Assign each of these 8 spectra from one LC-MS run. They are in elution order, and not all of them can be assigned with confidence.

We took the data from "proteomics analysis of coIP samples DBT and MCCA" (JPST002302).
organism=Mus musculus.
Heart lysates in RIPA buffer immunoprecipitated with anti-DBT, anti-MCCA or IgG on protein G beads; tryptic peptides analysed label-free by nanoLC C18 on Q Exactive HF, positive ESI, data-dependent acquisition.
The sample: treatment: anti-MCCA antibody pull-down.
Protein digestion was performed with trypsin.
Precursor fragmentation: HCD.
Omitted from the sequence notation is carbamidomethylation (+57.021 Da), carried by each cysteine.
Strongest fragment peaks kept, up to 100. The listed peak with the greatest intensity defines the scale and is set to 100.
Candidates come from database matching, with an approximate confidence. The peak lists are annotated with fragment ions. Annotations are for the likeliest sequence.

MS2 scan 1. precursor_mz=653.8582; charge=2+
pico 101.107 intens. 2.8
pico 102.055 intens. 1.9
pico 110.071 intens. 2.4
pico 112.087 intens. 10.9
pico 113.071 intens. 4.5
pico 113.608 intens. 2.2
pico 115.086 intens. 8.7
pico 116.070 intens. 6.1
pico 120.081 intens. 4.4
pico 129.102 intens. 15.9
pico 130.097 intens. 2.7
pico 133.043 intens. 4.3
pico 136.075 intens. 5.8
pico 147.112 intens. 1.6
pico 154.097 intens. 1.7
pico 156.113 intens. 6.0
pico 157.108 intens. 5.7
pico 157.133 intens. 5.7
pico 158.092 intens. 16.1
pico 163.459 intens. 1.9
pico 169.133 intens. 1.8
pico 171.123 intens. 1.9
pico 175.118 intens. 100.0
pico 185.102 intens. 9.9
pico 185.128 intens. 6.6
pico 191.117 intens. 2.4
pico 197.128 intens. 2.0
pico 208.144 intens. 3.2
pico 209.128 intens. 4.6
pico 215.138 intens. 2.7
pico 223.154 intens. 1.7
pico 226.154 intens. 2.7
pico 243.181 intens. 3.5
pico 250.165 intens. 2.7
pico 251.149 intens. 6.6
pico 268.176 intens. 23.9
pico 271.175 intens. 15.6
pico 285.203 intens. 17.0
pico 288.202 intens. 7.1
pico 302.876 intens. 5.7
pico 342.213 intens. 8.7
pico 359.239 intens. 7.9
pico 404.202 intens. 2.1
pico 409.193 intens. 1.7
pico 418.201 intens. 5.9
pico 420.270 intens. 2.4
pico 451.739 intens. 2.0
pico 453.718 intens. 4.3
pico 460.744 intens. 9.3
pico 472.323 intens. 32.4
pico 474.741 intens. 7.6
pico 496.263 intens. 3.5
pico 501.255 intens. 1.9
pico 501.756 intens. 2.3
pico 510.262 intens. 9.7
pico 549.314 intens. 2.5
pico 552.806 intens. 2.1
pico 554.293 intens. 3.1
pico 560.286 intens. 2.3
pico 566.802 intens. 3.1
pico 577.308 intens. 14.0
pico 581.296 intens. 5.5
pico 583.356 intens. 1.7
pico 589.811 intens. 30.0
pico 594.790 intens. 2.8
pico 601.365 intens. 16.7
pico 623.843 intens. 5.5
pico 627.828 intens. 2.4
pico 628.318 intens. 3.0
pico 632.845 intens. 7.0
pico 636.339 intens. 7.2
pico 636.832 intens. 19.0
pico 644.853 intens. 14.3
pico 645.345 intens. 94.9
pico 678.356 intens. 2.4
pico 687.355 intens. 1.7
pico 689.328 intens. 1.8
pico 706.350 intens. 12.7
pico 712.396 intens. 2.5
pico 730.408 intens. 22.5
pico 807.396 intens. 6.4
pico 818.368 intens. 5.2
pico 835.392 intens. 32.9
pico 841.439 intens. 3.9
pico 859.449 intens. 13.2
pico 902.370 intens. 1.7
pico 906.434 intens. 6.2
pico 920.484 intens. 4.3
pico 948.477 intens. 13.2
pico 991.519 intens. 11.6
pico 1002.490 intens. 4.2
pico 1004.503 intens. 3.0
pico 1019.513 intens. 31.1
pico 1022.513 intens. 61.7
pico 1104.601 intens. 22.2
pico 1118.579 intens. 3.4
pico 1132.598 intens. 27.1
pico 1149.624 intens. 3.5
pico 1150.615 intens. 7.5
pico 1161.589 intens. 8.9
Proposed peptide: no reliable match

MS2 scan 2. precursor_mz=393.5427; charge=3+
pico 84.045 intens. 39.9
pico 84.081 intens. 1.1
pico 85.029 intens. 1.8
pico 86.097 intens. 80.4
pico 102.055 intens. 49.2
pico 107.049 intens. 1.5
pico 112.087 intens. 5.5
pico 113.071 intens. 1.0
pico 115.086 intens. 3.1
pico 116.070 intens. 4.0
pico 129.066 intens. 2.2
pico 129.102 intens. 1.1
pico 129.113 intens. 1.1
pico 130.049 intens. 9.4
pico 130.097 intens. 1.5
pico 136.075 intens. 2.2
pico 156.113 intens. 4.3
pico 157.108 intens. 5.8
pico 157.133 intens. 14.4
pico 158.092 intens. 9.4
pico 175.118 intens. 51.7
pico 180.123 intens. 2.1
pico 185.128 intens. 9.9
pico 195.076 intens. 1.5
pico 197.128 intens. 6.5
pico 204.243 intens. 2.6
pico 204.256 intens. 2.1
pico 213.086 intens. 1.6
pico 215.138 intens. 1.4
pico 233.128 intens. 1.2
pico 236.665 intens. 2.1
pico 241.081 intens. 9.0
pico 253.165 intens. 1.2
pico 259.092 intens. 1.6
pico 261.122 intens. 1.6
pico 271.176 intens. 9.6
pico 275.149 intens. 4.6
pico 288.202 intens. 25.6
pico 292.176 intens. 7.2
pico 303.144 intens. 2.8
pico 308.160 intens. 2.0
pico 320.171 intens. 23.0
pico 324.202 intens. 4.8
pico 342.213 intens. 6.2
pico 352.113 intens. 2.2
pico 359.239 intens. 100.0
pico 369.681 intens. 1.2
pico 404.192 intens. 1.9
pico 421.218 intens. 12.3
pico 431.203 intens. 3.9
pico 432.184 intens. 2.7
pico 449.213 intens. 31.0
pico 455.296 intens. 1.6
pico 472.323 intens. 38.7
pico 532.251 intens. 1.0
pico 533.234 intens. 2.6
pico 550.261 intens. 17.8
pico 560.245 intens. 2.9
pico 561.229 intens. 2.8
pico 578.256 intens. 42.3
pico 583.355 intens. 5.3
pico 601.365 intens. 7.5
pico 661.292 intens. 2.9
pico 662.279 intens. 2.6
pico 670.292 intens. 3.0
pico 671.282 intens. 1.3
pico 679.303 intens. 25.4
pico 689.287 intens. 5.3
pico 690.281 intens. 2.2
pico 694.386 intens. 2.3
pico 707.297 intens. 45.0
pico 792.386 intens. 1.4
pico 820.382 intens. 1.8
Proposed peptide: no confident match

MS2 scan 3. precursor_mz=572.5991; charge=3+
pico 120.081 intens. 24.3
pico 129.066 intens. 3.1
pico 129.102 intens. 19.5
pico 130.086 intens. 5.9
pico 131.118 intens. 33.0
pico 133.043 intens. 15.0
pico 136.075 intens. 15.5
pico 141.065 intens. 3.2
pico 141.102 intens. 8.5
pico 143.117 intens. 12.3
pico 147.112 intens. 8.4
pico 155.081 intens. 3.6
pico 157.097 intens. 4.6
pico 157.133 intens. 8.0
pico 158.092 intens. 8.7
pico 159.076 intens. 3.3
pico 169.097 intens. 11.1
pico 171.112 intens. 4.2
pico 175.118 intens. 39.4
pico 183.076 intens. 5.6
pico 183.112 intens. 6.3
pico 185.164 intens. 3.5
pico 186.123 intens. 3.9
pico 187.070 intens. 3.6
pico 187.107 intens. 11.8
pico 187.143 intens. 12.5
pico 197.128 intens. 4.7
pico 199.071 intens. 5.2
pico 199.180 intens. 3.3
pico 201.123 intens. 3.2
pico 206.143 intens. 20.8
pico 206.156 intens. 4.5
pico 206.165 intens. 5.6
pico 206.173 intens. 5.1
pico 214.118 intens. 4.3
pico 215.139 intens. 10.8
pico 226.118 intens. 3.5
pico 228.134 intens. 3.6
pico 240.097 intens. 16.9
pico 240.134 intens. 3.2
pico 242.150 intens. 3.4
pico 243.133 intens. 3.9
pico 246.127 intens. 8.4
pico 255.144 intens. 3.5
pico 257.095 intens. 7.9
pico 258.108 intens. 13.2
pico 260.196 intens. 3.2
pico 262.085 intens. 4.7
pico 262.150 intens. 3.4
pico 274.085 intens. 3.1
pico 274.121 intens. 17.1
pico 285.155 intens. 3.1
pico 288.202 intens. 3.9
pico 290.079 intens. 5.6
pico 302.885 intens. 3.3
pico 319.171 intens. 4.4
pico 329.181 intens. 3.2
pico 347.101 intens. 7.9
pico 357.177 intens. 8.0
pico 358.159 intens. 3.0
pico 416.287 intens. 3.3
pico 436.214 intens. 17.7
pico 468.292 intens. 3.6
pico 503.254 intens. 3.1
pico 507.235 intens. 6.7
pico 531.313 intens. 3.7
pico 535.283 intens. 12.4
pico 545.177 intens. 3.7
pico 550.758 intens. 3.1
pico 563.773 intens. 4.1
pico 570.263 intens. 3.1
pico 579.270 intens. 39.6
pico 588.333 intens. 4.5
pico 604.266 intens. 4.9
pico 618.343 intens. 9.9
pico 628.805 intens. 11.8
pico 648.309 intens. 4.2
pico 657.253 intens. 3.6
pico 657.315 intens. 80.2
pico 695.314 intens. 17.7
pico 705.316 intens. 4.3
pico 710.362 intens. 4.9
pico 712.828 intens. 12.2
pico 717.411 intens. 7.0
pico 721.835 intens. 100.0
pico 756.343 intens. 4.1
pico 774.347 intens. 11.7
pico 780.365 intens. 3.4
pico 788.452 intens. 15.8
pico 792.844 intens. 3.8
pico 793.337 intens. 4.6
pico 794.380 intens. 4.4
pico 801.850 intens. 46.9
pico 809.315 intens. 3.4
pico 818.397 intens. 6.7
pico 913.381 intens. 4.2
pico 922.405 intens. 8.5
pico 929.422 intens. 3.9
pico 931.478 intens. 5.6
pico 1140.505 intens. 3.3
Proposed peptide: no confident match

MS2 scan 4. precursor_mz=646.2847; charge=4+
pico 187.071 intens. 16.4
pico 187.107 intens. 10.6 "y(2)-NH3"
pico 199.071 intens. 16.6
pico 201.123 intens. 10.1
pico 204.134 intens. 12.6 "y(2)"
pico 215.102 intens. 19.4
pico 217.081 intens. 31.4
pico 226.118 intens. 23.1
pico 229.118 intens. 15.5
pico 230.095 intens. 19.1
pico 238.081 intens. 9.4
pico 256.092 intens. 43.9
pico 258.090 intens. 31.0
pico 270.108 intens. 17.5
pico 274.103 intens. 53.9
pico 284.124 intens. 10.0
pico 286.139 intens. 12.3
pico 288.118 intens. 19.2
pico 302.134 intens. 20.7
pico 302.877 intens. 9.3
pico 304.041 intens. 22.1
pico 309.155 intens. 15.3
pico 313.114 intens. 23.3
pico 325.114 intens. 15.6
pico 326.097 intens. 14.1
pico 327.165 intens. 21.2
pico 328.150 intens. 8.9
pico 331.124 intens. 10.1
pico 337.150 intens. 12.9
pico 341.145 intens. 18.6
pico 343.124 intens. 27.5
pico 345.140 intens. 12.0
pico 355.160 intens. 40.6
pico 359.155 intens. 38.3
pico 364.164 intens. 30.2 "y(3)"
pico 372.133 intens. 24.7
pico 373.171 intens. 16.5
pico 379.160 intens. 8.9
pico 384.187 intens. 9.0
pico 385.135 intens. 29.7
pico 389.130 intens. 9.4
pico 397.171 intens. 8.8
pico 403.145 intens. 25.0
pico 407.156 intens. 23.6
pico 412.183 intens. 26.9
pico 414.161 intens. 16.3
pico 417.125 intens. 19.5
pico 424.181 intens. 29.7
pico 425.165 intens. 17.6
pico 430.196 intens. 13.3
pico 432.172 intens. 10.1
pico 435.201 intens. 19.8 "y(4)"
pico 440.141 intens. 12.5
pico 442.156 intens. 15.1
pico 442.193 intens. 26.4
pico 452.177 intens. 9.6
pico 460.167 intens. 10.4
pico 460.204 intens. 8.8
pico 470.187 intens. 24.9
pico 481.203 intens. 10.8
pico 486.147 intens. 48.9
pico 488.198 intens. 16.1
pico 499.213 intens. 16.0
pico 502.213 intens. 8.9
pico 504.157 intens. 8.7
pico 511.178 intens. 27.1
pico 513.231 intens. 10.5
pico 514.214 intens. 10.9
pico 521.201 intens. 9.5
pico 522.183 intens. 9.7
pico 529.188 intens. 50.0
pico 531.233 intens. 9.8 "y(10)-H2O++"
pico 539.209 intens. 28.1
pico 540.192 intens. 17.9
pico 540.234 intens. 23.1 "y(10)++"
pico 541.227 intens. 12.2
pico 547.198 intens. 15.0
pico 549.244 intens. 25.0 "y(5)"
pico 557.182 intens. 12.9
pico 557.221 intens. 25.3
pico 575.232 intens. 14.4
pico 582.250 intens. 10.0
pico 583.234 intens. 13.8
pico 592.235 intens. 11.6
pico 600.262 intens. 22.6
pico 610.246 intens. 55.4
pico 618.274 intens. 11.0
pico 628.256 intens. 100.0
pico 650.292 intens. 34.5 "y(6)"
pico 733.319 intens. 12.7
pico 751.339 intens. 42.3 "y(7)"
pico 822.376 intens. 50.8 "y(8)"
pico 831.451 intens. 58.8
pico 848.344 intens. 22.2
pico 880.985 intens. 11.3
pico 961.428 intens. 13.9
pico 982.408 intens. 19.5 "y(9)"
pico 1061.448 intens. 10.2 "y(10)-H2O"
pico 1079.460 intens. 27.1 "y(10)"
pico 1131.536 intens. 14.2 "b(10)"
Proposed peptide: GLLDSEDCKLPCNPCATTNACGK with an M+1 precursor
Probability correct: 90%
Mods: only the fixed ones
Explained intensity: 16%
Cleavages seen: 10 of 22

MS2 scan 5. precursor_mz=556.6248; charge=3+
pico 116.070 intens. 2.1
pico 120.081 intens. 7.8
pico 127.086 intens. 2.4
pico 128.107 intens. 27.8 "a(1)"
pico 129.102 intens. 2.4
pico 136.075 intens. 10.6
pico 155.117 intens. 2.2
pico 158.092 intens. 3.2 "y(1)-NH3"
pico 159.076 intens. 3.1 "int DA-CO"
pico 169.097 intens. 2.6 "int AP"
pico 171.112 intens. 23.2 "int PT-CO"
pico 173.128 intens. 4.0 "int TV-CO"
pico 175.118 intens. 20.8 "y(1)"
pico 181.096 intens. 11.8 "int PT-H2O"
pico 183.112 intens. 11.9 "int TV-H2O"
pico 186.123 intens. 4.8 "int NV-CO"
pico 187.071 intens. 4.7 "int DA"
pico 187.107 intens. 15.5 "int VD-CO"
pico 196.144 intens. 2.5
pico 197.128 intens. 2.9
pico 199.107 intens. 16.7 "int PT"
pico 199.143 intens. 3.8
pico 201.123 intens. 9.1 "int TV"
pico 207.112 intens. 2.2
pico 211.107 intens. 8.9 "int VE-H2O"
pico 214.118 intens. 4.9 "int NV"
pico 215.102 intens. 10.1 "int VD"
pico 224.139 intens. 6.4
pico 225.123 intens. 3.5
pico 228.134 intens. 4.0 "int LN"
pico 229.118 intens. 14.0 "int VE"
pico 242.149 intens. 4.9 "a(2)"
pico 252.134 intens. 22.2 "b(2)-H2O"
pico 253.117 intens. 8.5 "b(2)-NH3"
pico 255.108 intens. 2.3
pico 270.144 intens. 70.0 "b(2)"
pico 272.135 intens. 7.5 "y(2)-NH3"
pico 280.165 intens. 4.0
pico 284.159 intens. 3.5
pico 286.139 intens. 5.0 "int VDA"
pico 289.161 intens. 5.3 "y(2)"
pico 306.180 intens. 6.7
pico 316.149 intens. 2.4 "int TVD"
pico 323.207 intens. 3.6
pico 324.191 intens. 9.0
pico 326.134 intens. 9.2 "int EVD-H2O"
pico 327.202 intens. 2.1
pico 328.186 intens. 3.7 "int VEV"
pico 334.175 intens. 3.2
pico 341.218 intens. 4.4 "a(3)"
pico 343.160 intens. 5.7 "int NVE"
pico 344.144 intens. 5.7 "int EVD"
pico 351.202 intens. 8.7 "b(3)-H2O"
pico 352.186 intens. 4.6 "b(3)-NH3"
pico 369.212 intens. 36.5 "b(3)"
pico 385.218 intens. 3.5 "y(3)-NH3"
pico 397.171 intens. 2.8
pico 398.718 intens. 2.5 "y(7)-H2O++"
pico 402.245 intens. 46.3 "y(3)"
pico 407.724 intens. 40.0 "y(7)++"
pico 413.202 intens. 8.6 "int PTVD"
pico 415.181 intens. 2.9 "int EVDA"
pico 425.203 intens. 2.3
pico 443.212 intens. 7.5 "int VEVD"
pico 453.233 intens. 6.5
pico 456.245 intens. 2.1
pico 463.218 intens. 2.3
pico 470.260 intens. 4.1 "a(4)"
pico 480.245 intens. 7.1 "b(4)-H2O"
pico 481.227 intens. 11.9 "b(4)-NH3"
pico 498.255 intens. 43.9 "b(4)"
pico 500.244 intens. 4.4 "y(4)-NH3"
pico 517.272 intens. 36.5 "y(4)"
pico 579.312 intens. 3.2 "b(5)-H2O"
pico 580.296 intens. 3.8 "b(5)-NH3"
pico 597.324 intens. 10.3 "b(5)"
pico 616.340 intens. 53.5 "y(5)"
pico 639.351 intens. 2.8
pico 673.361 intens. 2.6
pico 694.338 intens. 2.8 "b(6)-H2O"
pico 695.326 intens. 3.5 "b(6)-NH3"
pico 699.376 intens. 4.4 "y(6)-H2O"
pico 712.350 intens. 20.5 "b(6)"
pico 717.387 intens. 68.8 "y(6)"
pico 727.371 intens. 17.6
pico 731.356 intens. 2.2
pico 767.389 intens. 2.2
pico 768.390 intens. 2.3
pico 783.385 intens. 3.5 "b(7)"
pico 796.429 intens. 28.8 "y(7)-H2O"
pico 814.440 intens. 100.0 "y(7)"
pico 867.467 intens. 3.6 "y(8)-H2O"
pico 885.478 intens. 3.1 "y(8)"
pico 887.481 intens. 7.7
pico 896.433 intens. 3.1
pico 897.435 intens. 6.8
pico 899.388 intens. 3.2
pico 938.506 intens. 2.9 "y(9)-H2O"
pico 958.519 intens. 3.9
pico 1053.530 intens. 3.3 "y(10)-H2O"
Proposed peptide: (ac)-LNVEVDAAPTVDLNR
Probability correct: 75%

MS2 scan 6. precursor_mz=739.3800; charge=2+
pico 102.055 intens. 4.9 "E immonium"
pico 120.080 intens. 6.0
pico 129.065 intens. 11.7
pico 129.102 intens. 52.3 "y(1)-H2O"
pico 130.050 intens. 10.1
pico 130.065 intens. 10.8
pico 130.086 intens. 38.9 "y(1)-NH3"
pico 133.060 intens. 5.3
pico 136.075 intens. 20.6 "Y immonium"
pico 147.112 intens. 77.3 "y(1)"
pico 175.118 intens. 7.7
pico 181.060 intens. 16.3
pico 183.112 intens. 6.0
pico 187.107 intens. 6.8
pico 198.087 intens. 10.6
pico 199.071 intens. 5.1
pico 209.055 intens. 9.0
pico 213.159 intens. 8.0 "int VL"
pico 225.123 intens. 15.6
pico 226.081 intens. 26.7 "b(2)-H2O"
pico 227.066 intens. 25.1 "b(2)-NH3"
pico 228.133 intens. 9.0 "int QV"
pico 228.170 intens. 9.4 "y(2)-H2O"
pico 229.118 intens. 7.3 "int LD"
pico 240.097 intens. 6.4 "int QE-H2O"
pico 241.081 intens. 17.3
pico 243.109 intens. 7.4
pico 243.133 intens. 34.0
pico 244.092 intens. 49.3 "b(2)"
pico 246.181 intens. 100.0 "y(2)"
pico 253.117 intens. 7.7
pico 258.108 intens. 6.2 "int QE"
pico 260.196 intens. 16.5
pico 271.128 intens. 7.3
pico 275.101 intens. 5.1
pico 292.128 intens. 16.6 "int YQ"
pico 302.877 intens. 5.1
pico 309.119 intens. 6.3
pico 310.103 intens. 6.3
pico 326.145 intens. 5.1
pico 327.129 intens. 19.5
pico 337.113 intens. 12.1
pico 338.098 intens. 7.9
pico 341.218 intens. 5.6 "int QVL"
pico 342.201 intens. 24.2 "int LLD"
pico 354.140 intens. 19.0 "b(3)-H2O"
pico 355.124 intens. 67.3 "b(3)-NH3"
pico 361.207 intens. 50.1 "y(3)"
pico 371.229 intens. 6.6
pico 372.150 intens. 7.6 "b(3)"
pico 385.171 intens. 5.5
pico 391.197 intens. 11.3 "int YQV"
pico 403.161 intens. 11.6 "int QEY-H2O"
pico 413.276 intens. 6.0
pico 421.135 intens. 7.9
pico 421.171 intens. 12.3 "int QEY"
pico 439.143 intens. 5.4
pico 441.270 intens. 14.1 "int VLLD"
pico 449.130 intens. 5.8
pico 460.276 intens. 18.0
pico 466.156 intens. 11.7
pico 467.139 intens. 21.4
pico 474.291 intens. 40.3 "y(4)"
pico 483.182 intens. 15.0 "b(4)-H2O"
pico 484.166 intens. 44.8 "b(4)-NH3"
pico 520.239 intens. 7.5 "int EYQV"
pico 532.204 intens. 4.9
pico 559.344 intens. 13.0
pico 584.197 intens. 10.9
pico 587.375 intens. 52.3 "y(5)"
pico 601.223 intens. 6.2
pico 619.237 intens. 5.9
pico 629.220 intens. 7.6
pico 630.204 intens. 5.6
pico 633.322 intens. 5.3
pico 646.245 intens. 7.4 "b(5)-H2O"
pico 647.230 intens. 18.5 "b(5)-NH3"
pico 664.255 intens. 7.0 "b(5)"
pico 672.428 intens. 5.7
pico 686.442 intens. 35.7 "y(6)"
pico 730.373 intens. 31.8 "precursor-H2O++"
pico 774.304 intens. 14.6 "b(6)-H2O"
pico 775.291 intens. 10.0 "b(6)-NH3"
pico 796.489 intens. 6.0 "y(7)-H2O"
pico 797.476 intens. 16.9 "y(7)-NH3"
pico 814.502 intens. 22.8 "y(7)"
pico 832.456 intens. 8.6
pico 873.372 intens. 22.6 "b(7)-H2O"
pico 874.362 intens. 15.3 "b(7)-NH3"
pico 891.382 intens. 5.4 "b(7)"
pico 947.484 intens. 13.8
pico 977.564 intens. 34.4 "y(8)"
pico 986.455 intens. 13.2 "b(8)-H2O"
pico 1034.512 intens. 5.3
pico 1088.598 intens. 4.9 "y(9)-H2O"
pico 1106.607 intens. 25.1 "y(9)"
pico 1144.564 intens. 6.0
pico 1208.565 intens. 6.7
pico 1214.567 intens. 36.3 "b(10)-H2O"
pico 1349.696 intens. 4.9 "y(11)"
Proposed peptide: QN(deam)QEYQVLLDVK
Probability correct: 99%
Mods: deamidation on N2
Explained intensity: 71%
Cleavages seen: 11 of 11

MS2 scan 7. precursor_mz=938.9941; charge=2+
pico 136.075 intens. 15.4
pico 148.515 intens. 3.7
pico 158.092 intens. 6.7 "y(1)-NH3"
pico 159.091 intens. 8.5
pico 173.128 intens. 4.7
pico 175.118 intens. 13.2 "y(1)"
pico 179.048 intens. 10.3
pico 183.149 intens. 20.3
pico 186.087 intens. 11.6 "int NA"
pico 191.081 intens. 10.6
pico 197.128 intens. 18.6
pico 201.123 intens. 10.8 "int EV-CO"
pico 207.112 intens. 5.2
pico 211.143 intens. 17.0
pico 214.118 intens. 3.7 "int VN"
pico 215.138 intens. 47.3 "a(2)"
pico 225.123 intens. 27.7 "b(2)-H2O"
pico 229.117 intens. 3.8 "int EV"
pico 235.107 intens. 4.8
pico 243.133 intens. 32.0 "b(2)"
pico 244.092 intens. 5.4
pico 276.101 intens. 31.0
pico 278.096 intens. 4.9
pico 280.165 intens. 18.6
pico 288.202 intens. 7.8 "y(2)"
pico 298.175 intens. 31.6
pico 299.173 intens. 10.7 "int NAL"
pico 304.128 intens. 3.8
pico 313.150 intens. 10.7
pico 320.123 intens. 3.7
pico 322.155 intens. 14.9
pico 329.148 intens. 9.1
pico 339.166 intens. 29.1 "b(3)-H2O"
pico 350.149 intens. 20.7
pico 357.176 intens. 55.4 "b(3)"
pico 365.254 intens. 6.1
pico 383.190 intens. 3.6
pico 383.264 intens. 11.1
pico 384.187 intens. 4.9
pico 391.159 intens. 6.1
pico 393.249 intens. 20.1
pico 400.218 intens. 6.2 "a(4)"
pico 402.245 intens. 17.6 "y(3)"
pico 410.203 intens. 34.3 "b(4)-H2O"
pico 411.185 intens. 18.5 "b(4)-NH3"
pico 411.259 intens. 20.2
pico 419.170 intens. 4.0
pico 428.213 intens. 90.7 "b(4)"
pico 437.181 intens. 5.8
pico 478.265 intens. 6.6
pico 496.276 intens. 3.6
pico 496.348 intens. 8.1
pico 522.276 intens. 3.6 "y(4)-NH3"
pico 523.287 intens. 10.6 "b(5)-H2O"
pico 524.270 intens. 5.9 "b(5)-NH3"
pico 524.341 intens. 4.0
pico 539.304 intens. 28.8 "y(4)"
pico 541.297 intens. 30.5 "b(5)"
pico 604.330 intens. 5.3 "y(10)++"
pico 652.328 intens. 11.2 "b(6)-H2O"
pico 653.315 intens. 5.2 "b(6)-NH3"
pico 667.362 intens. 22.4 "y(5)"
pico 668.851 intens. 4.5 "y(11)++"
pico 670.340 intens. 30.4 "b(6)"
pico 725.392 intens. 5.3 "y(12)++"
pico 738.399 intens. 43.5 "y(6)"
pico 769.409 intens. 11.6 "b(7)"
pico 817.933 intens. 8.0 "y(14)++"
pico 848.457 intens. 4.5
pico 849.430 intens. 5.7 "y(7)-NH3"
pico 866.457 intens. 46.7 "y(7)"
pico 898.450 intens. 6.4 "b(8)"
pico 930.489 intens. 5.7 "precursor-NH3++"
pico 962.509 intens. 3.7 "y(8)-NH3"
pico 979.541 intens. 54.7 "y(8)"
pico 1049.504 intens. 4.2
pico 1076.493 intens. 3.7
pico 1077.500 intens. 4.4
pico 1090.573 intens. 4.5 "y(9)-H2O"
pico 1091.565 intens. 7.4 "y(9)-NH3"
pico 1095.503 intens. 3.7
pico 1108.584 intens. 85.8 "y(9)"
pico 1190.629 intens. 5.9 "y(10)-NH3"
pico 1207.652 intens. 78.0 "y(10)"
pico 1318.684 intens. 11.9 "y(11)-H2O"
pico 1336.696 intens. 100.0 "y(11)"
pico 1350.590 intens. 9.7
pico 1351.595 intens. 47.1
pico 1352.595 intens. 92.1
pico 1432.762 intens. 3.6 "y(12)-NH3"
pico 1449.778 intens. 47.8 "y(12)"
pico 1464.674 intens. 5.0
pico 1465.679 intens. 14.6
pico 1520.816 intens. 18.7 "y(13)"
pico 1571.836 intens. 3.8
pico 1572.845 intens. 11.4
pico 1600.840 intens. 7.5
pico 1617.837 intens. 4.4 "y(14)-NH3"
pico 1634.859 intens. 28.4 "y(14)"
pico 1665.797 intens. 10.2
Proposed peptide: (ac)-TVNALEVELQAQHNLR
Probability correct: 45%

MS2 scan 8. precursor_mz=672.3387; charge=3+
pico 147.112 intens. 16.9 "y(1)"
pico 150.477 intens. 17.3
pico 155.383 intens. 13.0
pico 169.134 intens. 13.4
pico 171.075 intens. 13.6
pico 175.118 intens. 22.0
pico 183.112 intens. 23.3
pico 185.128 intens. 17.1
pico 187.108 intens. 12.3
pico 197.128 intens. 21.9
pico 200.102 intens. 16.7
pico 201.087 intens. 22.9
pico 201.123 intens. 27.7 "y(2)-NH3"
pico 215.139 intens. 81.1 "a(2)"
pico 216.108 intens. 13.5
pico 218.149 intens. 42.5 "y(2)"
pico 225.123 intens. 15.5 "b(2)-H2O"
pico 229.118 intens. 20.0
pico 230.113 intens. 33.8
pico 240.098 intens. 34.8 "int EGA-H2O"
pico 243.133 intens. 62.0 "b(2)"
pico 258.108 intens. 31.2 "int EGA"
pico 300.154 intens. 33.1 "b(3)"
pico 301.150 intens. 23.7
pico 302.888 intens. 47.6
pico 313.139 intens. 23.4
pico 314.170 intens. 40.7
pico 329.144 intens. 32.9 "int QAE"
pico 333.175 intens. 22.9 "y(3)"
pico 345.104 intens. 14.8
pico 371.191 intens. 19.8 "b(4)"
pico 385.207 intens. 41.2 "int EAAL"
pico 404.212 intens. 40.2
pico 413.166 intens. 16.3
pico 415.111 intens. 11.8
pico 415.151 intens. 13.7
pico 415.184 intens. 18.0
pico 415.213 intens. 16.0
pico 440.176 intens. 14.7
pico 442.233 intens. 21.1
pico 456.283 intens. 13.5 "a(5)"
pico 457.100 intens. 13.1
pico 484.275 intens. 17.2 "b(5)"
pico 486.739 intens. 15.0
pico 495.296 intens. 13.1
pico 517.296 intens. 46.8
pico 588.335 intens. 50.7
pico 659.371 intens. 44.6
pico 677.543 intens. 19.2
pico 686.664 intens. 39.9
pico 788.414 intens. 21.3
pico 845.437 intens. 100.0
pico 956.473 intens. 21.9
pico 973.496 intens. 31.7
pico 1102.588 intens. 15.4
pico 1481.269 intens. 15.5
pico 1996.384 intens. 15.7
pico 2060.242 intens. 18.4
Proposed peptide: LEGAIAQAEQQGEAALTDAK with an M+1 precursor
Probability correct: 75%
Alternatives: LEGAIAQAEQ(deam)QGEAALTDAK (confidence 5%)